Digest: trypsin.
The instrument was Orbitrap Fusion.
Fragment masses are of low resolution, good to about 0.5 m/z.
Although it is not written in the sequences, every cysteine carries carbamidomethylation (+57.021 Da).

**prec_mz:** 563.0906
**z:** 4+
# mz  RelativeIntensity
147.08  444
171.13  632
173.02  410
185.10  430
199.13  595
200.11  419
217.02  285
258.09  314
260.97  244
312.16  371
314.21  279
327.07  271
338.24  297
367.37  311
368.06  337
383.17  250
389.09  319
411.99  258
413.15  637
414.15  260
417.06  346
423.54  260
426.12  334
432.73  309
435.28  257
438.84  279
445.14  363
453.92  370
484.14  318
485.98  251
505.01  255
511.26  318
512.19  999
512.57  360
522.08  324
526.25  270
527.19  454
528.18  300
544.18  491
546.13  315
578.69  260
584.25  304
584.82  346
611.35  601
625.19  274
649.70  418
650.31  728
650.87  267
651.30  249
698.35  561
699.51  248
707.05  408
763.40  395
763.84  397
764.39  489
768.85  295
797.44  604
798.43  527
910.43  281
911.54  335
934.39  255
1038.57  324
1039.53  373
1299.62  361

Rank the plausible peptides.
VVLAEVINIMEQIVGRPIKK
Assignment confidence: 0.99
Next best: nothing close

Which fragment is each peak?
147.08 [y1+], 171.13 [a2+], 199.13 [b2+], 312.16 [b3+], 383.17 [b4+], 512.19 [b5+], 584.82 [y10++], 611.35 [b6+], 650.31 [y11++], 698.35 [y6+], 699.51 [y6+ isotope], 763.84 [y13++], 797.44 [y7+], 910.43 [y8+], 934.39 [y16++ or b9-NH3+], 1038.57 [y9+]

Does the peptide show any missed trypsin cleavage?
The enzyme failed to cut after K19, giving a count of 1.

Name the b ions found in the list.
b2, b3, b4, b5 and b6.

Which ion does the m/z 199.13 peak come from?
The m/z 199.13 peak is b2+, meaning the first 2 residues (VV), charge 1+.